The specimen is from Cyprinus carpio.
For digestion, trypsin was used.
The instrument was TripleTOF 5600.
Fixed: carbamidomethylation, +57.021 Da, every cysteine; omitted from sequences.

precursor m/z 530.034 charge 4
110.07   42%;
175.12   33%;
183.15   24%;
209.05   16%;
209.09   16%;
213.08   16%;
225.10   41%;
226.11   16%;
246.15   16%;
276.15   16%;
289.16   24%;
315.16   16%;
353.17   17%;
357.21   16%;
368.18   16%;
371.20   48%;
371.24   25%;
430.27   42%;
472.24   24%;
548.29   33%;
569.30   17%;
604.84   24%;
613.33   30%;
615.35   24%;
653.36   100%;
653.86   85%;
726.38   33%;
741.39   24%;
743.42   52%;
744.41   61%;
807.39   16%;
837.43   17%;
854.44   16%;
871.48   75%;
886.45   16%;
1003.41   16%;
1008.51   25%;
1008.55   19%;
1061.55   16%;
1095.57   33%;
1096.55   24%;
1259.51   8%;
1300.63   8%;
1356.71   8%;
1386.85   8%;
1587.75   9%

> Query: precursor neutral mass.
Applying (m/z − 1.00728) × 4 yields 2116.107 Da.

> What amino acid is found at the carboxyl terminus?
The residue is arginine (R).

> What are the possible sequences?
LKEQNQAPISHQQGQALAR
Assignment confidence: confident, 99%
Runners-up: n/a

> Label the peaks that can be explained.
ion	m/z
imm. H	110.07
y1	175.12
y2	246.15
b6 2+	371.20
y4	430.27
y10 2+	548.29
b5	613.33
y6	615.35
y12 2+	653.36
y7-NH3	726.38
b6	741.39
y7	743.42
y8-NH3	854.44
y8	871.48
y9	1008.55
y10	1095.57
b12-H2O	1356.71

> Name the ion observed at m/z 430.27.
m/z 430.27 is identified as y4, representing the last 4 residues (ALAR), charge 1+.

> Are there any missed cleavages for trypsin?
No cut occurred after K2, so the count is 1.

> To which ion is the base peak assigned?
The peak at m/z 653.36 is assigned to y12 2+, which represents the last 12 residues (PISHQQGQALAR), charge 2+.

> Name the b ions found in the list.
b5 and b6.